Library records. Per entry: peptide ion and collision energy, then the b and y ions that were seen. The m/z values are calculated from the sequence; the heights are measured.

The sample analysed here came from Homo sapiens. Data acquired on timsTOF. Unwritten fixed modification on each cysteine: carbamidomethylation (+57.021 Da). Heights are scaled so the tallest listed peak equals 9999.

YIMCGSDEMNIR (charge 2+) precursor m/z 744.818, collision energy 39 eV
277.155  6498 = b2
402.246  7133 = y3
408.195  5351 = b3
533.286  4331 = y4
662.329  4204 = y5
777.356  2993 = y6
864.388  5478 = y7
921.409  9999 = y8
1081.440  2802 = y9
1212.481  5351 = y10

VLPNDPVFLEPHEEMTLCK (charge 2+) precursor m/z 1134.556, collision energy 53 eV
307.143  9999 = y2
420.228  8940 = y3
539.282  6923 = b5
636.335  3174 = b6
652.316  7597 = y5
735.404  1922 = b7
910.401  3750 = y7
1144.513  5097 = y9
1273.555  5864 = y10
1386.639  2019 = y11

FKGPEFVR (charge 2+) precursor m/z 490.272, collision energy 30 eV
274.187  667 = y2
276.171  2047 = b2
421.256  169 = y3
550.298  1058 = y4
647.351  2646 = y5
704.373  9999 = y6
706.356  613 = b6
832.468  767 = y7

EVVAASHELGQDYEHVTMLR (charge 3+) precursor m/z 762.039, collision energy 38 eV
310.183  6323 = y5++
328.187  7821 = b3
378.713  4094 = y6++
399.224  984 = b4
419.243  3420 = y3
443.234  3989 = y7++
470.261  3938 = b5
520.291  1399 = y4
524.766  4299 = y8++
557.293  2176 = b6
582.279  7045 = y9++
618.796  3833 = b12++
619.360  6630 = y5
674.819  3005 = y11++
731.361  9999 = y12++
756.419  5024 = y6
764.849  3213 = b14++
795.883  3781 = y13++
823.394  2641 = b8
833.379  5390 = b15++
864.412  3005 = y14++
885.461  4663 = y7
907.928  3574 = y15++
936.479  2435 = b9
943.447  4611 = y16++
978.965  6010 = y17++
1028.500  3213 = y18++
1048.524  2435 = y8
1055.499  2849 = b19++
1163.551  2280 = y9
1236.585  4506 = b12
1348.631  2746 = y11
1528.691  2176 = b14

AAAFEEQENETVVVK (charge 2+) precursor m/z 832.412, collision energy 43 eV
214.119  6796 = b3
345.250  9999 = y3
490.230  3750 = b5
545.366  3984 = y5
619.272  5156 = b6
674.408  5000 = y6
747.331  4921 = b7
788.451  6718 = y7
876.373  4531 = b8
917.494  4609 = y8
990.416  5546 = b9
1045.552  4687 = y9
1174.595  6874 = y10
1303.638  5000 = y11
1450.706  2890 = y12

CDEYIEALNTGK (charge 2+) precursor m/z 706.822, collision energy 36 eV
204.134  3740 = y2
276.065  7099 = b2
305.182  2519 = y3
405.107  8398 = b3
419.225  4504 = y4
532.309  6718 = y5
568.171  6030 = b4
603.346  3969 = y6
681.255  5800 = b5
732.389  9999 = y7
810.297  4199 = b6
845.473  6259 = y8
994.419  687 = b8
1008.536  840 = y9
1137.579  3664 = y10